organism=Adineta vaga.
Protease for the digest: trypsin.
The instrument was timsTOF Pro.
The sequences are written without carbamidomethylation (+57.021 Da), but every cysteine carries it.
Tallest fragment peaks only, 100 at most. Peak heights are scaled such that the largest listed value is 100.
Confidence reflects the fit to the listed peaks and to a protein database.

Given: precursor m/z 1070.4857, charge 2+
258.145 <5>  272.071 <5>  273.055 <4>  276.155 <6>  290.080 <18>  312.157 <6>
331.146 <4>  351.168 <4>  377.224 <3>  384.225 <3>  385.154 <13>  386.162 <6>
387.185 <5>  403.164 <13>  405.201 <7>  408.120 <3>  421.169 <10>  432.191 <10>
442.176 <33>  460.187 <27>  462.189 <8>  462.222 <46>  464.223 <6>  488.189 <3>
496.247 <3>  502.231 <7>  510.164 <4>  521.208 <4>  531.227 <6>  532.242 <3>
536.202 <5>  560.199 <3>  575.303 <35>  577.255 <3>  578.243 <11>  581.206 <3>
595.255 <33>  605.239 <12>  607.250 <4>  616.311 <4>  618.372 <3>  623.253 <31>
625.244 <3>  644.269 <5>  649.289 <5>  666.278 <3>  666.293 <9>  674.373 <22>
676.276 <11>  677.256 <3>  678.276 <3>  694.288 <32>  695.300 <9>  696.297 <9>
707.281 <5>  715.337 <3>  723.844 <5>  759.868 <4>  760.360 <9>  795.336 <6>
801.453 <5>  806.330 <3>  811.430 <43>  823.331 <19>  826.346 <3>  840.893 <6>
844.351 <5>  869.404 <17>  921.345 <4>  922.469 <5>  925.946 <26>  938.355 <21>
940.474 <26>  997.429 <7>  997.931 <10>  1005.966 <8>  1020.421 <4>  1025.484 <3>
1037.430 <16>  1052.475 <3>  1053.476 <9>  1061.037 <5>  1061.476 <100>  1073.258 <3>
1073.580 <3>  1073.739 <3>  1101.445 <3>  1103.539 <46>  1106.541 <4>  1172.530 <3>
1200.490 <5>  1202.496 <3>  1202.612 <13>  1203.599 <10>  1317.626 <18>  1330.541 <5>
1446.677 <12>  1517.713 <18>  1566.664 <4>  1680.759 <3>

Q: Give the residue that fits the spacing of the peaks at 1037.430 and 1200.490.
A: The gap is 163.060, which matches tyrosine (Y), residue mass 163.063.

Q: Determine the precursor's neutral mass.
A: 2138.957 Da, obtained as 2 × (m/z − 1.00728).

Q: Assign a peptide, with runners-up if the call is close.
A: ECLGYAEDVYEHVLGEEK
Confidence: confident
Alternatives: none close

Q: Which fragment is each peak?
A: {"y2-H2O": 258.15, "b2-H2O": 272.07, "y2": 276.16, "b2": 290.08, "int. CLG": 331.15, "b3-H2O": 385.15, "y3-H2O": 387.19, "b3": 403.16, "y3": 405.20, "int. GYAE": 421.17, "a4": 432.19, "b4-H2O": 442.18, "b4": 460.19, "y4": 462.22, "y5": 575.30, "a5": 595.26, "b5-H2O": 605.24, "b5": 623.25, "a6": 666.29, "y6": 674.37, "b6-H2O": 676.28, "b6": 694.29, "y12-NH3++": 715.34, "y12++": 723.84, "a7": 795.34, "y7": 811.43, "b7": 823.33, "y14++": 840.89, "y15++": 869.40, "y8-H2O": 922.47, "y16++": 925.95, "b8": 938.36, "y8": 940.47, "b17++": 997.43, "b17++ iso1": 997.93, "y17++": 1005.97, "b9": 1037.43, "precursor-H2O++": 1061.48, "y9": 1103.54, "b10": 1200.49, "y10": 1202.61, "y11": 1317.63, "y12": 1446.68, "y13": 1517.71, "y14": 1680.76}

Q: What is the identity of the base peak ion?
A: The ion precursor-H2O++ gives the peak at m/z 1061.476; it corresponds to the whole peptide after loss of water.